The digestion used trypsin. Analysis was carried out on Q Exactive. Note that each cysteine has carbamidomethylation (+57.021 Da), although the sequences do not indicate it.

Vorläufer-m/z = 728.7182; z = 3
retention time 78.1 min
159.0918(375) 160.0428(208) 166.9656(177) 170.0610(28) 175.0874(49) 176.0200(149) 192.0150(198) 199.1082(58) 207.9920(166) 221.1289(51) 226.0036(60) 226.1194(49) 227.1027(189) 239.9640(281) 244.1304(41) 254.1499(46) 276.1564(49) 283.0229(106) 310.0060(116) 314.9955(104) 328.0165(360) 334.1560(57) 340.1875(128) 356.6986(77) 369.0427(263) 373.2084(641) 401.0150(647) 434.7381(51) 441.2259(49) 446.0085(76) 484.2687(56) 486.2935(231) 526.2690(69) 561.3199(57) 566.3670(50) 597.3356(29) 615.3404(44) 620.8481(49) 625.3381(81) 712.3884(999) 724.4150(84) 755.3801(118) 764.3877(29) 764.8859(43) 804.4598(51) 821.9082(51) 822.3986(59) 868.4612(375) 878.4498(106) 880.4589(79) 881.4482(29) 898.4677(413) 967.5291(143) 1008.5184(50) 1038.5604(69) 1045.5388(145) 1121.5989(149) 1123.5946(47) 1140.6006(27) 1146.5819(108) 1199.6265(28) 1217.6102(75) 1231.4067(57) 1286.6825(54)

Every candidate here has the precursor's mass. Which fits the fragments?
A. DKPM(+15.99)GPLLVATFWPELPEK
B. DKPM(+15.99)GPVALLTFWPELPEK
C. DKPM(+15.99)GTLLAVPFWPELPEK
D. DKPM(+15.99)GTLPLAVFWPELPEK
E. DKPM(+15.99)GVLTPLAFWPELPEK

Answer: A
Per candidate, the matched b and y ions number 17 for A, 12 for B, 10 for C, 10 for D and 10 for E.

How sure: very high, 99%
Ions assigned: 276.1564: y2 | 373.2084: y3 | 486.2935: y4 | 615.3404: y5 | 712.3884: y6 | 356.6986: y6^2+ | 898.4677: y7 | 1045.5388: y8 | 1146.5819: y9 | 244.1304: b2 | 755.3801: b7 | 868.4612: b8 | 434.7381: b8^2+ | 967.5291: b9 | 484.2687: b9^2+ | 1038.5604: b10 | 1286.6825: b12 | 880.4589: y7-18 | 881.4482: y7-17 | 441.2259: y7-17^2+ | 226.1194: b2-18 | 227.1027: b2-17 | 804.4598: b8-64 | 1121.5989: b11-18 | 334.1560: FW internal | 340.1875: PEL internal | 526.2690: WPEL internal | 625.3381: PM(+15.99)GPLL internal | 159.0918: immonium W